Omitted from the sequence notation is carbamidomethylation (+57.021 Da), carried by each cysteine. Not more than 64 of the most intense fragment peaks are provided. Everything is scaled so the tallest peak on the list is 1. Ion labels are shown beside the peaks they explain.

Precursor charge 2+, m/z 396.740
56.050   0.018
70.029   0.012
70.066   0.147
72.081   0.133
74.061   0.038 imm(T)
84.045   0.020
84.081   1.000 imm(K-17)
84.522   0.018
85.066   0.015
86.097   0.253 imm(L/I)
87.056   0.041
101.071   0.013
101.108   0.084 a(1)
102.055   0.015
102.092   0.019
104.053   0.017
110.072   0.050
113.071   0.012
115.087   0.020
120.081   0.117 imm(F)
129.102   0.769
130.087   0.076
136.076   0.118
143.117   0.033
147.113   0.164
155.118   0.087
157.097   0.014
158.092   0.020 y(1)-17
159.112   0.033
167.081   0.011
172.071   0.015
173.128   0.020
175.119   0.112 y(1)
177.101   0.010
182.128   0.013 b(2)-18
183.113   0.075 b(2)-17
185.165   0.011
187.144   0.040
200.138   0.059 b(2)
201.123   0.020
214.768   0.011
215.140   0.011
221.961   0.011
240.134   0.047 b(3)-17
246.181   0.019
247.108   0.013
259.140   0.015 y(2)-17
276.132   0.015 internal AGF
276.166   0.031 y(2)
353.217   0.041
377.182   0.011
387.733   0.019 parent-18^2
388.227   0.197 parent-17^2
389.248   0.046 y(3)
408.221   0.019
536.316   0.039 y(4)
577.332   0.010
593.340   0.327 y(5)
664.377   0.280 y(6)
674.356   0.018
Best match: KAGFLTR
Certainty: almost certain, 99%
Modified residues: none; Molecular formula: C36H61N11O9; Theoretical neutral mass: 791.4654 Da; Cleavages seen: 6 of 6; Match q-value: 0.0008; Neutral mass: 791.465 Da

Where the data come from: Digestion was done with trypsin.